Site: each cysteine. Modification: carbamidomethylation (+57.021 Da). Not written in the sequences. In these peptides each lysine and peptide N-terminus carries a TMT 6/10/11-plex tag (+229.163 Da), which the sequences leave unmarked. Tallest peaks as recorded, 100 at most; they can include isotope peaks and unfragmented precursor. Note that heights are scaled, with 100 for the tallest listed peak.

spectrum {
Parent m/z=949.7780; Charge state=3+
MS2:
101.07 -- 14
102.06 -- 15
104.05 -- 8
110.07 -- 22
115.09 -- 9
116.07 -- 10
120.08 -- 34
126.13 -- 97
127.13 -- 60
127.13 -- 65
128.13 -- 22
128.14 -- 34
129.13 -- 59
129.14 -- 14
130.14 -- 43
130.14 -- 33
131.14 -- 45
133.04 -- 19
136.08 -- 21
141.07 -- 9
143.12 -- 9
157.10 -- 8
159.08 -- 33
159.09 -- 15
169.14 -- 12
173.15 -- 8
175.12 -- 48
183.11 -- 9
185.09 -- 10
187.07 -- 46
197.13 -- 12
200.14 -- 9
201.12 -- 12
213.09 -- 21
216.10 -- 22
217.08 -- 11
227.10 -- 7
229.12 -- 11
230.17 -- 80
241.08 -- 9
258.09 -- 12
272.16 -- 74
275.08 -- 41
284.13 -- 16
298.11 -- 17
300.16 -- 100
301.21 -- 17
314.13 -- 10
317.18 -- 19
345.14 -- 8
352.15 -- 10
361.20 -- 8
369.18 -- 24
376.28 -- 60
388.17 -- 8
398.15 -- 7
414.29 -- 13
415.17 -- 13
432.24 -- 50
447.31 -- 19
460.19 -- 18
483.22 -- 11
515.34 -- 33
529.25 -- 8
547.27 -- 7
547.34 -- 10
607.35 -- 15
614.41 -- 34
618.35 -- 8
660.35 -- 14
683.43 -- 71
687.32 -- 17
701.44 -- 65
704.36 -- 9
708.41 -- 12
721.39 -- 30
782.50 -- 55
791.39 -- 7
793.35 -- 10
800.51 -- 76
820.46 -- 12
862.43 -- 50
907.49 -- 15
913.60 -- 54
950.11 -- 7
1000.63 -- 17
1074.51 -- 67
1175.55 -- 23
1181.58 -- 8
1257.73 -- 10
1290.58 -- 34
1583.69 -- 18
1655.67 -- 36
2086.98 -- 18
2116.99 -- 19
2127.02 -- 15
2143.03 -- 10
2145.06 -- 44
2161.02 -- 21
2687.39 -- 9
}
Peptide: no confident match

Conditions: Sample: Cupriavidus necator H16. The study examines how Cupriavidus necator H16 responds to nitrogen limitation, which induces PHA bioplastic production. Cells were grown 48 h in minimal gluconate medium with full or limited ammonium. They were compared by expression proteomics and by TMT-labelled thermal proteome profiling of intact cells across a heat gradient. Proteolysis was carried out with trypsin. Which instrument? Q Exactive. Peaks come from MaxQuant's processed lists, in which most multiply charged fragments are given as 1+.